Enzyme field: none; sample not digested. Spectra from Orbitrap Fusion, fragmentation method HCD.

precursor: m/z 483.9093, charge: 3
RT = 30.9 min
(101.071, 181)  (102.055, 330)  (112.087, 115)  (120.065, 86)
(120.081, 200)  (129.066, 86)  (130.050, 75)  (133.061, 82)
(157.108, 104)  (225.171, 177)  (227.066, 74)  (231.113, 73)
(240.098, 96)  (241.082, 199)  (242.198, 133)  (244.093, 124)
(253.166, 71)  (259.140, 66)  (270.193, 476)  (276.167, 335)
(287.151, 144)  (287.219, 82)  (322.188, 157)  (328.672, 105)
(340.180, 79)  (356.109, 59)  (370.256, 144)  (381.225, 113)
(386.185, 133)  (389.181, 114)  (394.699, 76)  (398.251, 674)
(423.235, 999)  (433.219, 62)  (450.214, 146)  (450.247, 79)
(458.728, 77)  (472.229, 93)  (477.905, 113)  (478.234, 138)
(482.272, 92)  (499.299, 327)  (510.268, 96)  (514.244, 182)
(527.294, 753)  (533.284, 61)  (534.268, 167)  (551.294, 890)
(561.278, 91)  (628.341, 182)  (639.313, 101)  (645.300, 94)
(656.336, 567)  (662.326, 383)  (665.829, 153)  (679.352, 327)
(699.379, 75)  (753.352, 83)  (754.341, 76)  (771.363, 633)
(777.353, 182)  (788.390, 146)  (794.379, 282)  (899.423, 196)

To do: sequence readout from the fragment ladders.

The precursor ion at m/z 483.9093 carries charge 3+, so its neutral mass is 1448.706 Da.

y series | from C-terminus | start H2O + H+ (19.018):
y1 120.065: +101.047 = T
y2 276.167: +156.102 = R
y3 423.235: +147.068 = F
y4 551.294: +128.059 = Q
y5 679.352: +128.058 = Q
y6 794.379: +115.027 = D
Step from the last y ion to MH+: 655.33 = a gap, not read here

The b series goes from the N-terminus, and its starting value is a proton (1.007):
b2 270.193: +269.186 = a gap that may be L/I + R (this step gives no order)
b3 398.251: +128.058 = Q
b4 527.294: +129.043 = E
b5 656.336: +129.042 = E
b6 771.363: +115.027 = D
b7 899.423: +128.060 = Q

Reading, N- to C-terminus: [gap 269.186]QEEDQQFRT (unresolved stretches are given as masses).

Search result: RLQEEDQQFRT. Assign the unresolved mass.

- RL: calculated 269.185, observed 269.186
Total: 1448.701 Da calculated, 1448.706 Da from the precursor.

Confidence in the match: secure, 99%
Assigned peaks:
423.235,y3
551.294,y4
527.294,b4
398.251,b3
771.363,b6
656.336,b5
270.193,b2
662.326,y5-NH3
276.167,y2
102.055,y1-H2O
499.299,a4
679.352,y5
794.379,y6
120.081,F immonium
899.423,b7
628.341,a5
514.244,b8²⁺
777.353,y6-NH3
101.071,Q immonium
534.268,y4-NH3
665.829,b10²⁺
450.214,b7²⁺
370.256,a3
478.234,parent-NH3³⁺
242.198,a2
386.185,b6²⁺
244.093,internal-DQ
112.087,R-NH3 immonium
389.181,y6-NH3²⁺
381.225,b3-NH3
477.905,parent-H2O³⁺
328.672,b5²⁺
639.313,b5-NH3
510.268,b4-NH3
120.065,y1
753.352,b6-H2O
340.180,y5²⁺
754.341,b6-NH3
253.166,b2-NH3
259.140,y2-NH3
533.284,y4-H2O